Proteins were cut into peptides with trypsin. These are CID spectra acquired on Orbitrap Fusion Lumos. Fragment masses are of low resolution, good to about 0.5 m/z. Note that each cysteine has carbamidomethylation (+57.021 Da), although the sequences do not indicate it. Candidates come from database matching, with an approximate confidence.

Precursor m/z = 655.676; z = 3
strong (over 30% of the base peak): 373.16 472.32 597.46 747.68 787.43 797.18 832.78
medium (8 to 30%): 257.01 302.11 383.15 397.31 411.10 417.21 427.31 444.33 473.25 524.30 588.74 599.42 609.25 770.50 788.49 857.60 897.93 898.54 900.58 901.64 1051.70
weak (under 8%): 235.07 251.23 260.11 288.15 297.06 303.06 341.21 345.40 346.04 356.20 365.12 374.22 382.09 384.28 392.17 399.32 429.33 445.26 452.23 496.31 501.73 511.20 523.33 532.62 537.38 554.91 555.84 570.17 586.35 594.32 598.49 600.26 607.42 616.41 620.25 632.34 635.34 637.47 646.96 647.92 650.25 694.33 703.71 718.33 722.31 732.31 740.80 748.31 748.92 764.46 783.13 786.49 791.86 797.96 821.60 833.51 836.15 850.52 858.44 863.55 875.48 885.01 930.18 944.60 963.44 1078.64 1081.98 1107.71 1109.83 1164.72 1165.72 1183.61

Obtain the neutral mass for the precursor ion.
1964.006 Da. Working: subtract the proton mass 1.00728 from the m/z, then multiply by 3.

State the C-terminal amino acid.
Arginine [R].

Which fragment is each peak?
b3 = 302.11 | b4 = 373.16 | b4 isotope = 374.22 | y12+++ or a5 = 444.33 | b5 = 472.32 | b5 isotope = 473.25 | y16+++ = 599.42 | b6 = 635.34 | y13++ = 747.68 | b7 = 764.46 | y7-H2O = 770.50 | y14++ = 797.18 | y15++ = 832.78 | y16++ = 897.93 | b9 = 963.44

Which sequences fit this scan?
GLMAVYEQAVDAATELKR - 98%

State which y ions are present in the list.
y13, y14, y15 and y16.

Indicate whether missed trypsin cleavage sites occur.
1 altogether: after K17.

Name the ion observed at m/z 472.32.
The peak at m/z 472.32 is the ion b5, which here means the first 5 residues (GLMAV), charge 1+.

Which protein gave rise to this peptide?
DNA polymerase III subunit alpha (dnaE, U1GIW5), residues 929 to 946 (shared; other genes: 1).